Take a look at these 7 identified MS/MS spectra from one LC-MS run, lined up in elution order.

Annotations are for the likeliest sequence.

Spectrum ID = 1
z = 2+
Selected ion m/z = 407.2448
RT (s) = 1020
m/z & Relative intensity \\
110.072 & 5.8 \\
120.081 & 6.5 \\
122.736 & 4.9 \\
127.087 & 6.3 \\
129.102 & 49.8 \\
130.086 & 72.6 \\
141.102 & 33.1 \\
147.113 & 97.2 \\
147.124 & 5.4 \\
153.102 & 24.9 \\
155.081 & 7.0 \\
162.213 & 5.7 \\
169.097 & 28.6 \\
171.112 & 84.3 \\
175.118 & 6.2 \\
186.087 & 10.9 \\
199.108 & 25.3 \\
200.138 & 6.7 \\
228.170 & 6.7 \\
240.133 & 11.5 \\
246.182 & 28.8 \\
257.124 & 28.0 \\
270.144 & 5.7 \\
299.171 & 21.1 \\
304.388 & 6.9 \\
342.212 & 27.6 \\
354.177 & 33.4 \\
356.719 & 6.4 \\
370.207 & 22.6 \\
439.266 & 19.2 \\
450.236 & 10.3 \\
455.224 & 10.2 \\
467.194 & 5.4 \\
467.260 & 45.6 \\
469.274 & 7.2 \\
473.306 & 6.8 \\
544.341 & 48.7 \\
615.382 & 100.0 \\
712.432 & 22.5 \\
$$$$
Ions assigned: {"615.382": "y6", "147.113": "y1", "171.112": "a2", "130.086": "y1-NH3", "129.102": "y1-H2O", "544.341": "y5", "467.260": "internal-PAANI", "354.177": "internal-PAAN", "141.102": "internal-PA-CO", "246.182": "y2", "169.097": "internal-PA", "257.124": "internal-AAN", "199.108": "b2", "370.207": "internal-AANI", "712.432": "y7", "299.171": "internal-ANI", "240.133": "internal-PAA", "186.087": "internal-AN", "455.224": "b5", "473.306": "y4", "228.170": "y2-H2O", "356.719": "y7 2+", "270.144": "b3"}
Possible peptides:
1) TPAANIVK: 99%
Molecular formula: C36H64N10O11 | Calculated monoisotopic mass: 812.4756 Da | Matched intensity: 84%

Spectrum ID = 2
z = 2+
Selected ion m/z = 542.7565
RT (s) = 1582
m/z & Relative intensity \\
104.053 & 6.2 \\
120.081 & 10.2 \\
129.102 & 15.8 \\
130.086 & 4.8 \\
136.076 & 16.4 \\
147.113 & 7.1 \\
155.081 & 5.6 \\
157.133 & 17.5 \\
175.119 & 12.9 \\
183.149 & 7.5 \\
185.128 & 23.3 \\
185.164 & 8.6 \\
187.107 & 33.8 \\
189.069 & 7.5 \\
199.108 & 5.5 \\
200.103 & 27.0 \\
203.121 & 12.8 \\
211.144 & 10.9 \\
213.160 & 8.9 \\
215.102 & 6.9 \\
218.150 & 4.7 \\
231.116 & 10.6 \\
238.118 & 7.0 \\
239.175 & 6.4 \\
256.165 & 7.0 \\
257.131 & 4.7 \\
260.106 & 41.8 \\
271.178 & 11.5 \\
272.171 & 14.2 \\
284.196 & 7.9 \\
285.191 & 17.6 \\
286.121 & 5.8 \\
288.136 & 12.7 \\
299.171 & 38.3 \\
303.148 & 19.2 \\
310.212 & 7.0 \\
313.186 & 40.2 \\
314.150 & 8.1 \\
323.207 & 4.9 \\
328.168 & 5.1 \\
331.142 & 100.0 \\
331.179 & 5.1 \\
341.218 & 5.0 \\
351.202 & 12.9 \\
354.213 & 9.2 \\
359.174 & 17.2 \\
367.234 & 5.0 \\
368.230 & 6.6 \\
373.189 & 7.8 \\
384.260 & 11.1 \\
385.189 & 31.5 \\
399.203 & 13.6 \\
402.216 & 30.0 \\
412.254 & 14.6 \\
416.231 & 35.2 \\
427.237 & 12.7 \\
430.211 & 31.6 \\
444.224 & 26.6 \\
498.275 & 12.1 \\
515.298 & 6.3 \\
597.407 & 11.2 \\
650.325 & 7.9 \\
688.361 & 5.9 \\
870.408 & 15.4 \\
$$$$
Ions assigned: {"187.107": "a2", "136.076": "Y immonium", "870.408": "y7", "175.119": "y1", "650.325": "y5", "215.102": "b2"}
Possible peptides:
1) DVGYTTWSR: 90%
Molecular formula: C48H69N13O16 | Calculated monoisotopic mass: 1083.4985 Da | Matched intensity: 10%

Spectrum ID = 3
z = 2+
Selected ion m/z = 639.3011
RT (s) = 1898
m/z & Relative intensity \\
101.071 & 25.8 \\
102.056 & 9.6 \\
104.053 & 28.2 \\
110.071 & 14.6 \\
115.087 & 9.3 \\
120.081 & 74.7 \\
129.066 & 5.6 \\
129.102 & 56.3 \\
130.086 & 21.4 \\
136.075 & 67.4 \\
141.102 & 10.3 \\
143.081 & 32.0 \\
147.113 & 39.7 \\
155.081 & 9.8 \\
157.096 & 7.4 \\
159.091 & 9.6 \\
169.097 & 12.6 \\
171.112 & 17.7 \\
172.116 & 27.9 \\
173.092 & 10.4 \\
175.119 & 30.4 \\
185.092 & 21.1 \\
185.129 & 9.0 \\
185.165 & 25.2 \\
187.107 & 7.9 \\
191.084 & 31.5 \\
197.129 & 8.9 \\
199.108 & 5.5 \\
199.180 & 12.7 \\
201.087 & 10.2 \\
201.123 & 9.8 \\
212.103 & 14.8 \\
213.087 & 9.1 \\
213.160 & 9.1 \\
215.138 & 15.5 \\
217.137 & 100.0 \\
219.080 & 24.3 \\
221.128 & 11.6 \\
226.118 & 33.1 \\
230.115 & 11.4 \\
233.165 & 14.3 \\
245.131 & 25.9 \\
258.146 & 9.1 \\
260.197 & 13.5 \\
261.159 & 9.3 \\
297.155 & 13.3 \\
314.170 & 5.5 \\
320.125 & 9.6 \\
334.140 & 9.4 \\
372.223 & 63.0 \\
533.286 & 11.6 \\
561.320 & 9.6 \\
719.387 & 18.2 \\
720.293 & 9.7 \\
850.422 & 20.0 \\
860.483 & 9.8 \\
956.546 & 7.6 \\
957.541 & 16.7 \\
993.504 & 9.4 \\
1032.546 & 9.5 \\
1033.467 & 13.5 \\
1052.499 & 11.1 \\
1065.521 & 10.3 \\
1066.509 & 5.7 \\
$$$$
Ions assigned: {"175.119": "y1", "104.053": "M immonium", "101.071": "Q immonium", "185.092": "a2", "850.422": "y8", "719.387": "y7", "533.286": "y5", "1065.521": "y10", "213.087": "b2"}
Possible peptides:
1) DPSQMSVGGMIR: 90%
Molecular formula: C51H88N16O18S2 | Calculated monoisotopic mass: 1276.5904 Da | Matched intensity: 14%

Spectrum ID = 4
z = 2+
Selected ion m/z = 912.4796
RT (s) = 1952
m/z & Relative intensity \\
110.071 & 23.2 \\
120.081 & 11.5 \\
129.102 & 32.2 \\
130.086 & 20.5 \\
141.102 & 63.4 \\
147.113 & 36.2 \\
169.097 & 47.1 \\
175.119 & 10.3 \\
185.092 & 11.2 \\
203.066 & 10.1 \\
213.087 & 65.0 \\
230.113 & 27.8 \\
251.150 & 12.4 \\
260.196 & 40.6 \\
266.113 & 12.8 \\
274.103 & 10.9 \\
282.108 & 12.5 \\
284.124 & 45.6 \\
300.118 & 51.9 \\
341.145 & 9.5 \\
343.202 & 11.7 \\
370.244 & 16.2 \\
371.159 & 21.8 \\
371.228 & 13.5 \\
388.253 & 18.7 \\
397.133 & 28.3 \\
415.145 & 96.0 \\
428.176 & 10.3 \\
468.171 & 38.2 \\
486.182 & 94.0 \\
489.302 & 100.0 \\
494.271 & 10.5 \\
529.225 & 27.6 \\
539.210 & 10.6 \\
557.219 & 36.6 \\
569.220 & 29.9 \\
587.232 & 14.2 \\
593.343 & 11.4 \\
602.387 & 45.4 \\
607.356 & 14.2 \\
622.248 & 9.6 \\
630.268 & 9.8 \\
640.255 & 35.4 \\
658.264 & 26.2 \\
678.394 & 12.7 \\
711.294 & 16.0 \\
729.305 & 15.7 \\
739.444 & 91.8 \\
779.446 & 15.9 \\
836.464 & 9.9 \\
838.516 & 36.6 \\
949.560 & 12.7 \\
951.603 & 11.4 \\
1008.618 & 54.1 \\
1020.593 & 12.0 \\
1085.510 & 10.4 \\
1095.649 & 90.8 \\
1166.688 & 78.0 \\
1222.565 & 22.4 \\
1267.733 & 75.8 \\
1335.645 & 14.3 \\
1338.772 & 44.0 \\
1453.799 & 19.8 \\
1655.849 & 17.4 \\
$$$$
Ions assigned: {"489.302": "y4", "415.145": "internal-PDSD", "486.182": "b5", "739.444": "y6", "1095.649": "y10", "1166.688": "y11", "1267.733": "y12", "213.087": "internal-PD", "141.102": "a2", "1008.618": "y9", "300.118": "internal-PDS", "169.097": "b2", "284.124": "b3", "602.387": "y5", "1338.772": "y13", "260.196": "y2", "468.171": "b5-H2O", "557.219": "b6", "838.516": "y7", "147.113": "y1", "640.255": "b7-H2O", "129.102": "y1-H2O", "230.113": "internal-TQ", "529.225": "a6", "658.264": "b7", "110.071": "H immonium", "1222.565": "b13", "371.159": "b4", "130.086": "y1-NH3", "1453.799": "y14", "388.253": "y3", "1655.849": "y16", "370.244": "y3-H2O", "711.294": "b8-H2O", "729.305": "b8", "1335.645": "b14", "587.232": "internal-PDSDAT", "371.228": "y3-NH3", "266.113": "b3-H2O", "282.108": "internal-PDS-H2O", "251.150": "internal-HI", "951.603": "y8", "185.092": "internal-PD-CO", "274.103": "internal-SDA", "539.210": "b6-H2O", "1085.510": "b12", "203.066": "internal-DS", "630.268": "a7"}
Possible peptides:
1) APDSDATASGLVHITQIK: 99%
Molecular formula: C78H130N22O28 | Calculated monoisotopic mass: 1822.9425 Da | Matched intensity: 89%

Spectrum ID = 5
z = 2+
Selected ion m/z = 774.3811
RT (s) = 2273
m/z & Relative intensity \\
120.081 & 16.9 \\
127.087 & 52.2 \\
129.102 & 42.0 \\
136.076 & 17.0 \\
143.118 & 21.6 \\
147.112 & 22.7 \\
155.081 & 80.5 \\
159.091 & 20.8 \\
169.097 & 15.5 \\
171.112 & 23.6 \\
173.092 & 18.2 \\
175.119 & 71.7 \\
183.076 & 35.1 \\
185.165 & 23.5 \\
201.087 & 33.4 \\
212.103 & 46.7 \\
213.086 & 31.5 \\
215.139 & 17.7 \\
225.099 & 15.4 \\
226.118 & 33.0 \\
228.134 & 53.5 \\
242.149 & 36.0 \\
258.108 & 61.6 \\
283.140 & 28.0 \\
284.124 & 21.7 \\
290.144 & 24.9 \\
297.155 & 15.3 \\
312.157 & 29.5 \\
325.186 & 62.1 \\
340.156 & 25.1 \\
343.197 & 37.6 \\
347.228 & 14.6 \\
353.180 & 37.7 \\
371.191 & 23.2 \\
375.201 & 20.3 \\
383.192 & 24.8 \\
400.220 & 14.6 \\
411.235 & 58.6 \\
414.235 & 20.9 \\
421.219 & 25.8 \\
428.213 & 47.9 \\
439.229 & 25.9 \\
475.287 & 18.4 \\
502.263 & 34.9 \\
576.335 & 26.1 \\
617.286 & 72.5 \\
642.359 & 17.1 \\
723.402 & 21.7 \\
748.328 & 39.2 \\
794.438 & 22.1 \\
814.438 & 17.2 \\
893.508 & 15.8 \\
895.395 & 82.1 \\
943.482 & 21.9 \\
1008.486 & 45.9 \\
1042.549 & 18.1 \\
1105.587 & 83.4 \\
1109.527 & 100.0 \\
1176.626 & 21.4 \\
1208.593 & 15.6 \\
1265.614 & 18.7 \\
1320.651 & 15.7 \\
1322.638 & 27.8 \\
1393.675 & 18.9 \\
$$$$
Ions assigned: {"1109.527": "y9", "895.395": "y7", "155.081": "b2", "617.286": "y5", "175.119": "y1", "411.235": "a6", "127.087": "a2", "1008.486": "y8", "748.328": "y6", "226.118": "b3", "283.140": "b4", "1322.638": "y12", "439.229": "b6", "421.219": "b6-H2O", "290.144": "y2", "1393.675": "y13", "1265.614": "y11", "120.081": "F immonium", "1208.593": "y10"}
Possible peptides:
1) GPAGGVTIFMPTEDR: 99%
Molecular formula: C67H106N18O22S | Calculated monoisotopic mass: 1546.7450 Da | Matched intensity: 40%

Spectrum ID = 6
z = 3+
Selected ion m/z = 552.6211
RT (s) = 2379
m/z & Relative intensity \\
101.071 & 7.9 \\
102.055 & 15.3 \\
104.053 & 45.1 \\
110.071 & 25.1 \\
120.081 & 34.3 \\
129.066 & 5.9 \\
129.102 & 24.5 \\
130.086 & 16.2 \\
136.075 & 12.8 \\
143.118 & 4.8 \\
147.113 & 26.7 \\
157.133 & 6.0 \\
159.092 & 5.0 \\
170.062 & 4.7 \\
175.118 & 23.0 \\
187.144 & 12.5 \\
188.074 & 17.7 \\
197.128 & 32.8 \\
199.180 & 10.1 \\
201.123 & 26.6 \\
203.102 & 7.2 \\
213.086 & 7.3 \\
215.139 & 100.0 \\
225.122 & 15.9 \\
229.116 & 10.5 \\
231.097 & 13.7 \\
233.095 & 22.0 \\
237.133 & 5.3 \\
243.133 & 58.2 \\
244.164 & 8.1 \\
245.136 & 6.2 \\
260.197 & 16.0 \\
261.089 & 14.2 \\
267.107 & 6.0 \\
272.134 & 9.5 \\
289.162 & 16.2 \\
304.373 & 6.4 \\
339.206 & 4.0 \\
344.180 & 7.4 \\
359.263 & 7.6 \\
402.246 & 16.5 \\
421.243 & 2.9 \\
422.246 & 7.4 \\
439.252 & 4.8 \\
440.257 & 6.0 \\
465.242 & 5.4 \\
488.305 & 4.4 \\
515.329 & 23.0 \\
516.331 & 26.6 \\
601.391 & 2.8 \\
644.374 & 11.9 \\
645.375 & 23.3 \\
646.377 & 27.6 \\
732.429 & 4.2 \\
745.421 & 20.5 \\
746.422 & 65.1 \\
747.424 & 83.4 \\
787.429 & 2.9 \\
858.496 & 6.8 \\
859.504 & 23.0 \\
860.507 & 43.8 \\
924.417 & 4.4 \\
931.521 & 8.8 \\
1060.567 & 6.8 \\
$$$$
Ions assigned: {"104.053": "M immonium", "147.113": "y1", "110.071": "H immonium", "129.102": "y1-H2O", "233.095": "a2", "130.086": "y1-NH3", "260.197": "y2", "102.055": "E immonium", "261.089": "b2", "931.521": "y8", "101.071": "Q immonium", "359.263": "y3", "1060.567": "y9", "465.242": "internal-EVVH", "488.305": "y4", "924.417": "b8", "732.429": "y6", "601.391": "y5"}
Possible peptides:
1) MEVVHEAQMLEVLK: 99%
Molecular formula: C72H122N18O22S2 | Calculated monoisotopic mass: 1654.8422 Da | Matched intensity: 23%

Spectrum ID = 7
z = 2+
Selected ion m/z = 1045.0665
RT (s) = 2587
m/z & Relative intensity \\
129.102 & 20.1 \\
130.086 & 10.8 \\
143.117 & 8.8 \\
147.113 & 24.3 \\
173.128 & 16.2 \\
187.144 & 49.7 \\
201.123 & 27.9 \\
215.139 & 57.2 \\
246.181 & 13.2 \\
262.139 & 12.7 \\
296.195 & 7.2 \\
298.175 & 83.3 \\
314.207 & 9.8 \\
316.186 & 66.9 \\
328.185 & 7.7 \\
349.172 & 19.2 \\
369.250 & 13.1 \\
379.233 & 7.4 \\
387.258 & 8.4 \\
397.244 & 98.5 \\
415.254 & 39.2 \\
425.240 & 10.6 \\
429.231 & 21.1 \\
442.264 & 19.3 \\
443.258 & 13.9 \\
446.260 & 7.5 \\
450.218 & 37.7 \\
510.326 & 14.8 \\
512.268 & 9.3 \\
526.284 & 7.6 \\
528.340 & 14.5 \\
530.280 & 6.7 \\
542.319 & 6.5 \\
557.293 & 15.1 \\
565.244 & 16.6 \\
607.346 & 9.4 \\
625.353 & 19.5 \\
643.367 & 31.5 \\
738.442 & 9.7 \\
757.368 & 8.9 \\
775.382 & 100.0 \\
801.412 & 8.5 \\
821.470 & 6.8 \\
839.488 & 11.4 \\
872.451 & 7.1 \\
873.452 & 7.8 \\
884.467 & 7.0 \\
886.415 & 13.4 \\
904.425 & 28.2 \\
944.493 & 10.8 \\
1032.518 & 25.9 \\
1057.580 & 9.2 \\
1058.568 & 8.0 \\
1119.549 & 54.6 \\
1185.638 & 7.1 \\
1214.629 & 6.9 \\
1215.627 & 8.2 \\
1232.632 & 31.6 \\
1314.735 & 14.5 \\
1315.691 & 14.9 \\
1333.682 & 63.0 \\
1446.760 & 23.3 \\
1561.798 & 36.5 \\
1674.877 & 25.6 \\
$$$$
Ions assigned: {"775.382": "y7", "397.244": "b4-H2O", "298.175": "b3-H2O", "316.186": "b3", "1333.682": "y12", "215.139": "b2", "1119.549": "y10", "187.144": "a2", "415.254": "b4", "450.218": "y4", "1561.798": "y14", "1232.632": "y11", "643.367": "b6", "904.425": "y8", "201.123": "internal-TV", "1032.518": "y9", "1674.877": "y15", "147.113": "y1", "1446.760": "y13", "429.231": "internal-TVID", "129.102": "y1-H2O", "625.353": "b6-H2O", "349.172": "y3", "565.244": "y5", "173.128": "internal-TV-CO", "510.326": "b5-H2O", "528.340": "b5", "886.415": "y8-H2O", "262.139": "y2", "839.488": "b8-H2O", "130.086": "y1-NH3", "314.207": "internal-LTV", "738.442": "b7-H2O", "757.368": "y7-H2O", "387.258": "a4", "1215.627": "y11-H2O 13C", "328.185": "internal-VID", "296.195": "internal-LTV-H2O", "1214.629": "y11-H2O"}
Possible peptides:
1) TLTVIDITLSKEPLDTSDK: 99%
Molecular formula: C91H157N21O34 | Calculated monoisotopic mass: 2088.1202 Da | Matched intensity: 82%

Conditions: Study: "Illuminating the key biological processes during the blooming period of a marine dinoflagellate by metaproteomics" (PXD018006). The sample was sourced from Prorocentrum donghaiense. Experimental condition: material: cells (field phytoplankton); setting: coastal sea, dinoflagellate bloom area; extract: tryptic peptides, high-pH reversed-phase fraction. Proteins were digested with trypsin. The spectra come from Q Exactive HF, and fragmentation was by HCD.